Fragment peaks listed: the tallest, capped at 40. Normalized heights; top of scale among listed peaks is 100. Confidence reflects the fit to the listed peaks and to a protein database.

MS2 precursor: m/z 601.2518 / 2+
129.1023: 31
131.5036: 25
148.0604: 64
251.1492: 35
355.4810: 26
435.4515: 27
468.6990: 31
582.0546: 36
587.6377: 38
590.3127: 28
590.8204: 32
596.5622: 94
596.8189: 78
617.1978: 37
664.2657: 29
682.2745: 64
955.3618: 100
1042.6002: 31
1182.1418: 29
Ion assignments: 148.06: y1 +E; 251.15: b2 +HL; 682.27: b6; 955.36: b9 +ASD; 664.27: b6-H2O
Peptide candidates:
1) HLSDNDASDVE | probable, 90%
Modified residues: none; Theoretical neutral mass: 1200.4895 Da; Precursor mass error: -0.4 ppm; Share of listed intensity explained: 35%; Bond coverage: 4 of 10; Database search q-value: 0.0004; Species: Homo sapiens

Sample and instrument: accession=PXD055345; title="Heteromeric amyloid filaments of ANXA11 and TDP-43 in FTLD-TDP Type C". The sample analysed here came from Homo sapiens. Conditions of this sample: material: prefrontal cortex, sarkosyl-insoluble filament extract; clinical group: FTLD-TDP type C; extract: sarkosyl-insoluble, chymotrypsin digest; fraction: 5. Enzymatic digestion was performed using chymotrypsin. Precursors were fragmented using HCD; instrument: Q Exactive Plus.